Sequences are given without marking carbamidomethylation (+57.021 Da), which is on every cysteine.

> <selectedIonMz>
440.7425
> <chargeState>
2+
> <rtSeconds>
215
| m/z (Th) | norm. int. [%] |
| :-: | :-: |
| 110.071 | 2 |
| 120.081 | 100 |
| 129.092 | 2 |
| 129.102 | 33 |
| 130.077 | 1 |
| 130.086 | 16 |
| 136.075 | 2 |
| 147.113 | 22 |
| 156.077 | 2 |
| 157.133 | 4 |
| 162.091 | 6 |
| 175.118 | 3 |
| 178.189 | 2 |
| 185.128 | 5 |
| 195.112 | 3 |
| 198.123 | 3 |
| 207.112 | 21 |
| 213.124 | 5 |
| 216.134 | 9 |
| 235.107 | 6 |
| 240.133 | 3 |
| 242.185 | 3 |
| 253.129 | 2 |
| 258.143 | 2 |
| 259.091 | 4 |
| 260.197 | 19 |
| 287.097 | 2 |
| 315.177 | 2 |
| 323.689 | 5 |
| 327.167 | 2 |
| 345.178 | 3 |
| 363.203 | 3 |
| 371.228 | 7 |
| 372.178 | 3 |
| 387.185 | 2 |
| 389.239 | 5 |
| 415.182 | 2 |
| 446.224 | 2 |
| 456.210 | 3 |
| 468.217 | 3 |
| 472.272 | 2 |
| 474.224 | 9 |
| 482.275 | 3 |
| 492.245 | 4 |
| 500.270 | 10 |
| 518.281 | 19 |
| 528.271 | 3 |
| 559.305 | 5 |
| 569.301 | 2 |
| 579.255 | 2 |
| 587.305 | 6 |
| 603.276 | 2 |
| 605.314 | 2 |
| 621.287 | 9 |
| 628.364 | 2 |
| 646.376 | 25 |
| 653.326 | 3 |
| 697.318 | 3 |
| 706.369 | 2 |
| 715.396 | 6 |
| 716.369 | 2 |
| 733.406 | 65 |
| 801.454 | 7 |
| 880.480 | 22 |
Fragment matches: 147.113 y(1) +K, 260.197 y(2) +L, 389.239 y(3) +E, 518.281 y(4) +E, 646.376 y(5) +K, 323.689 y(5) 2+, 733.406 y(6) +S, 235.107 b(2) +FS, 363.203 b(3) +K, 492.245 b(4) +E, 621.287 b(5) +E, 129.102 y(1)-H2O, 130.086 y(1)-NH3, 242.185 y(2)-H2O, 371.228 y(3)-H2O, 500.270 y(4)-H2O, 628.364 y(5)-H2O, 315.177 y(5)-NH3 2+, 715.396 y(6)-H2O, 603.276 b(5)-H2O, 207.112 a(2), 880.480 precursor, 198.123 SK-H2O internal, 216.134 SK internal, 240.133 KE-H2O internal, 258.143 KE internal, 259.091 EE internal, 327.167 SKE-H2O internal, 345.178 SKE internal, 372.178 EEL internal, 387.185 KEE internal, 120.081 immonium F
Suggested sequence: FSKEELK (confidence 99%)
Modifications: none
Elemental formula: C40H65N9O13
Theoretical neutral mass: 879.4702 Da
Error: +0.3 ppm
Matched intensity: 82%
Residues the ladder does not order: none

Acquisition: The digest was prepared with trypsin. These spectra were measured on Orbitrap Fusion Lumos.